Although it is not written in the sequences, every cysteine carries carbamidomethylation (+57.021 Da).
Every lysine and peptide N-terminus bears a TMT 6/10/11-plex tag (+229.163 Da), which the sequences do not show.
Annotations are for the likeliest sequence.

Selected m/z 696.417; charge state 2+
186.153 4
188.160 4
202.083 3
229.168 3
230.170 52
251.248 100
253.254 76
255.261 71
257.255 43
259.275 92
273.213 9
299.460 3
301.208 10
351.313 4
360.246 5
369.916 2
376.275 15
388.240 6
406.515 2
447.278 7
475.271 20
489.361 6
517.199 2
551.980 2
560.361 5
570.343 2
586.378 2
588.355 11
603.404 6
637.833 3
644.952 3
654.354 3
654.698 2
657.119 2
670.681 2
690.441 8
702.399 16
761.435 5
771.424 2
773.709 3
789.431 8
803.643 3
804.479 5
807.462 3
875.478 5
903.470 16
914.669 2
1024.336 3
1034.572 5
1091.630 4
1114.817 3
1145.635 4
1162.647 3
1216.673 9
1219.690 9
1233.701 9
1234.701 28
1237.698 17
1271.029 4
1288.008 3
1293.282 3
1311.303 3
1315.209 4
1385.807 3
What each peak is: 230.170 cleaved tag, 273.213 a1, 301.208 b1, 360.246 a2, 376.275 y1, 388.240 b2, 447.278 a3, 475.271 b3, 489.361 y2, 560.361 a4, 570.343 b4-H2O, 586.378 y3-NH3, 588.355 b4, 603.404 y3, 690.441 y4, 702.399 b5, 761.435 a6, 771.424 b6-H2O, 789.431 b6, 804.479 y5, 875.478 a7, 903.470 b7, 1091.630 y8
Best match: ASSINSNLK
Probability correct: 0.99
Mods: only the fixed ones
Chemical formula: C54[13C]8H108N14[15N]2O19
Calculated monoisotopic mass: 1390.8186 Da
Bond coverage: 8 of 8
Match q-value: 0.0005
Protein: Integrin alpha 9 (MGAL_10B013679, A0A8B6HJY6)
Position in protein: 431-439
Species: Mytilus galloprovincialis
Neutral mass: 1390.819 Da
Residues the ladder does not order: none

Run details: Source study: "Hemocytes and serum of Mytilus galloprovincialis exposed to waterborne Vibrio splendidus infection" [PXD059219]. The specimen is from Mytilus galloprovincialis. Sample details: run type: fraction series; material: hemocytes; tmt mix: 5 control and 5 Vibrio splendidus infected pools; fraction: high pH fraction 6. Proteins were subjected to digestion with trypsin. Spectra from LTQ Orbitrap Elite.